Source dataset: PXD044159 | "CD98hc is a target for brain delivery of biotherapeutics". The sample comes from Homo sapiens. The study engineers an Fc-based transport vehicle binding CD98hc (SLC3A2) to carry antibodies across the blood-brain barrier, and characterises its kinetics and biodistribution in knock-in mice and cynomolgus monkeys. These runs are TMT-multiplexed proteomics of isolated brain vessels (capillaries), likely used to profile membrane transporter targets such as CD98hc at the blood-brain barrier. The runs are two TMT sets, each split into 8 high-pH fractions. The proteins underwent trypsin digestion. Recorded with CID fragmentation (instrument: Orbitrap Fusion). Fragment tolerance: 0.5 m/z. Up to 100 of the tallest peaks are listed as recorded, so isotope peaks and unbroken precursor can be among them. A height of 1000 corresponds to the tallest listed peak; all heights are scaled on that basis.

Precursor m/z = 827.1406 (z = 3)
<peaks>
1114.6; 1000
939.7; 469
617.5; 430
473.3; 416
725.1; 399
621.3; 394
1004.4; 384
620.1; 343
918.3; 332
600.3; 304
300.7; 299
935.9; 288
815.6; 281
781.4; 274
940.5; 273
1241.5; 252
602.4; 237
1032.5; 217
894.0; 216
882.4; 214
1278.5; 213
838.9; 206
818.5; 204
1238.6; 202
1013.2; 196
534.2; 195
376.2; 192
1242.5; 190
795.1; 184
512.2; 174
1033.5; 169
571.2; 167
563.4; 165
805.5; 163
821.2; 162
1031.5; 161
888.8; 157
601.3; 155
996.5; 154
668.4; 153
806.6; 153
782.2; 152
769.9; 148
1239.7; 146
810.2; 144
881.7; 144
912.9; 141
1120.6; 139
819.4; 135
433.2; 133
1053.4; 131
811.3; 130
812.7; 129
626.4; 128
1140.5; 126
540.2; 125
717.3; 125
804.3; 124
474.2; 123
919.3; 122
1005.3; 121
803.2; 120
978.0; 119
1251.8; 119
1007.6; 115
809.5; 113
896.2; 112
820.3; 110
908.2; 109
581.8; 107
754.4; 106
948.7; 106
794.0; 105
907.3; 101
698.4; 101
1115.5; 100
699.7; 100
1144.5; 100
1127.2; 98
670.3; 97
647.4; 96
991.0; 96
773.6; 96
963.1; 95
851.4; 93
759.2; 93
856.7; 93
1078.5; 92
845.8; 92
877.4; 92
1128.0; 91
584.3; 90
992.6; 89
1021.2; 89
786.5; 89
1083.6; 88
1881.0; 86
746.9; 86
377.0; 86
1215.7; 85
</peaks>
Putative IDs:
  [TMT6plex]-RVN[Deamidated]SLPEVLPILNSDEPK[TMT6plex] [good]
Modified residues: a TMT 6/10/11-plex tag on the N-terminus, deamidation on N3 and a TMT 6/10/11-plex tag on K18 | Chemical formula: C105[13C]8H189N25[15N]2O34 | Calculated monoisotopic mass: 2478.4099 Da | Mass error: -4.0 ppm | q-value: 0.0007 | Protein match: Integrin alpha-6 (ITGA6, P23229) | Residues: 635-652 | Residues whose order the peaks leave open: R1-N3, S4-V8
What each peak is:
376.2 → y1
473.3 → y2
602.4 → y3
717.3 → y4
804.3 → y5
918.3 → y6
1031.5 → y7
1144.5 → y8
1241.5 → y9
621.3 → y9++
600.3 → b3
300.7 → b3++
563.4 → b8++
1238.6 → b9
620.1 → b9++
668.4 → b10++
725.1 → b11++
781.4 → b12++
838.9 → b13++
882.4 → b14++
939.7 → b15++
1004.4 → b16++
584.3 → y3-H2O
670.3 → b4-NH3
821.2 → prec-H2O+++
474.2 → y2 M+1
601.3 → b3 M+1
919.3 → y6 M+1
1239.7 → b9 M+1
1242.5 → y9 M+1